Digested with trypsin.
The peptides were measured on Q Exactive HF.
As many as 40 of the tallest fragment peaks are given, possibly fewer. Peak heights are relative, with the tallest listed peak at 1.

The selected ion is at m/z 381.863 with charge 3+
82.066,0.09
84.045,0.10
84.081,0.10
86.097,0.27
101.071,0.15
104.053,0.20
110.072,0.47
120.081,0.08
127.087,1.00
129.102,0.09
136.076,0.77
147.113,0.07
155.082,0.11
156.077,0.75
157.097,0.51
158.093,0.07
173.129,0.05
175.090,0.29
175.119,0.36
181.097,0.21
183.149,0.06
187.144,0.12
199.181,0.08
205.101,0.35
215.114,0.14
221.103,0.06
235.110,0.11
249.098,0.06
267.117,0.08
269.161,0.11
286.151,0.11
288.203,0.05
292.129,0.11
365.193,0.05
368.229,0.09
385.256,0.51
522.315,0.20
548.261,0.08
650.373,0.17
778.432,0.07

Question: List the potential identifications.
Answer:
#1 AMYQQHPIR | 99%

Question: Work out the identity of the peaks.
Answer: imm. Q-NH3 at 84.05; imm. L/I at 86.10; imm. Q at 101.07; imm. M at 104.05; imm. H at 110.07; imm. Y at 136.08; y1-NH3 at 158.09; a2 at 175.09; y1 at 175.12; y2 at 288.20; int(YQ) at 292.13; y3-NH3 at 368.23; y3 at 385.26; y4 at 522.32; y5 at 650.37; y6 at 778.43